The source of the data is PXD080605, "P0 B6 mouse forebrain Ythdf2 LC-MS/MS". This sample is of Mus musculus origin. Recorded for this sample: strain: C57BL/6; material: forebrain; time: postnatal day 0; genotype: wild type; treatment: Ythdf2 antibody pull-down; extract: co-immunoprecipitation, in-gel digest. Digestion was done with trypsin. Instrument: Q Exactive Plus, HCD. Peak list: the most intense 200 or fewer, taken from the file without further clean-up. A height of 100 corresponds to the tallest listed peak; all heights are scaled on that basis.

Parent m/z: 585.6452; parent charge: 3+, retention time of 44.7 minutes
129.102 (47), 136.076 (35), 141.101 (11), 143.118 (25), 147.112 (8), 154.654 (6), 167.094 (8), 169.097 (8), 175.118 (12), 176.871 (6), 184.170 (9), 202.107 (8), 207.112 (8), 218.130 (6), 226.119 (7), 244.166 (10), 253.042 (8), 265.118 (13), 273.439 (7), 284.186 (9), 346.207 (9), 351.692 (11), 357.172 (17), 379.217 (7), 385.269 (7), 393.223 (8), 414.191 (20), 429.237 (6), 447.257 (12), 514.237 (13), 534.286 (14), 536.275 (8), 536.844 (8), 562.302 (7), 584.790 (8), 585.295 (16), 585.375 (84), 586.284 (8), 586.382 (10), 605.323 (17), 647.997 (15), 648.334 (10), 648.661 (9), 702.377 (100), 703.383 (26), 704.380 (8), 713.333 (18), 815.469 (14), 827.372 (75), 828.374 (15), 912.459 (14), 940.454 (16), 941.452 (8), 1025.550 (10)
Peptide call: (cam)-DGRGAAQNIIPASTGAAK
Estimated confidence: tentative
Next best: D(cam)GRGAAQNIIPASTGAAK (doubtful)
Peak annotations (best match):
147.112,y1
346.207,y4
447.257,y5
534.286,y6
605.323,y7
702.377,y8
351.692,y8^2
815.469,y9
514.237,b5
713.333,b7
357.172,b7^2
827.372,b8
414.191,b8^2
940.454,b9
129.102,y1-H2O
1025.550,y11-NH3
912.459,a9
141.101,PA-CO internal
169.097,PA internal
703.383,y8 M+1
704.380,y8 M+2
828.374,b8 M+1
941.452,b9 M+1